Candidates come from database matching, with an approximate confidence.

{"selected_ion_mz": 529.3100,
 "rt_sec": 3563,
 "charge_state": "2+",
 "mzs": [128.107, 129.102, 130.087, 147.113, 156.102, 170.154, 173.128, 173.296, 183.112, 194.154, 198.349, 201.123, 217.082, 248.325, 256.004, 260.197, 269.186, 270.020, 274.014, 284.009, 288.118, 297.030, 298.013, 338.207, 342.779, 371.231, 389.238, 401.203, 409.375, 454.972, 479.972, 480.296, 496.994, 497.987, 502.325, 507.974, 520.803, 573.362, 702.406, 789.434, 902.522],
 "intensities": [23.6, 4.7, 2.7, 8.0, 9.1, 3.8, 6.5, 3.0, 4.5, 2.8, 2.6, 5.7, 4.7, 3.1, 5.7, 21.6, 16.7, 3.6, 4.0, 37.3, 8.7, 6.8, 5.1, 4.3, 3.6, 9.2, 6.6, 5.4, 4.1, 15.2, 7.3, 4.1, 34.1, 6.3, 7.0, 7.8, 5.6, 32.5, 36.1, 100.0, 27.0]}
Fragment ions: 147.113: y1 +K, 260.197: y2 +L, 389.238: y3 +E, 502.325: y4 +L, 573.362: y5 +A, 702.406: y6 +E, 789.434: y7 +S, 902.522: y8 +L, 156.102: b1 +[Acetyl]-L, 269.186: b2 +L, 129.102: y1-H2O, 130.087: y1-NH3, 371.231: y3-H2O, 338.207: b3-H2O, 128.107: a1, 520.803: precursor-NH3²⁺, 173.128: int(LS-CO), 183.112: int(LS-H2O), 201.123: int(LS), 217.082: int(SE), 288.118: int(SEA), 401.203: int(LSEA)
Best match: [Acetyl]-LLSEALELK
Est. probability: 99%
PTMs: acetylation on the N-terminus | Formula: C48H84N10O16 | Calculated monoisotopic mass: 1056.6067 Da | Explained intensity: 69% | Bonds covered: 8 of 8 | Protein's organism: Homo sapiens | Measured neutral mass: 1056.605 Da

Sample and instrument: Species of origin: Homo sapiens. The enzyme used for digestion was trypsin. Frag. method: HCD.